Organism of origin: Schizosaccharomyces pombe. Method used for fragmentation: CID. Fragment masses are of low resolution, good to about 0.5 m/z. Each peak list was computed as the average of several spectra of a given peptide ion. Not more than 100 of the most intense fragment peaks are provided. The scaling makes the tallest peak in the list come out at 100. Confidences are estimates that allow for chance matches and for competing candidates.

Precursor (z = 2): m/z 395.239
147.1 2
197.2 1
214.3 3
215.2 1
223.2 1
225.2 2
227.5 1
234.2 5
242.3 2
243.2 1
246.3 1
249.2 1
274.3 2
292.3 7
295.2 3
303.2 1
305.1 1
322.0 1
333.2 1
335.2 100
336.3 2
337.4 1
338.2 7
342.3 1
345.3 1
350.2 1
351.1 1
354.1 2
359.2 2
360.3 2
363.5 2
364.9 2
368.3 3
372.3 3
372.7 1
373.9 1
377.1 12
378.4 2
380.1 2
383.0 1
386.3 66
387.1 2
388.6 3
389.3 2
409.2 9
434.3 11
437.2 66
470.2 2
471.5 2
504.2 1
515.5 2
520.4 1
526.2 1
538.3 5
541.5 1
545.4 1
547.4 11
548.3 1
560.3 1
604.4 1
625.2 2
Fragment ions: y2 +SK at 234.2, y3 +T at 335.2, y4 +V at 434.3, y5 +L at 547.4, y5++ at 274.3, b2-H2O at 225.2, b3-H2O at 338.2, b4-H2O at 437.2, b5-H2O at 538.3, precursor-H2O++ at 386.3, y5 iso1 at 548.3
Match: EILVTSK (confidence 0.98)
Elemental formula: C35H64N8O12
Backbone bonds with an ion: 4 of 6
Organism: Schizosaccharomyces pombe
Residues the ladder does not order: E1-I2, S6-K7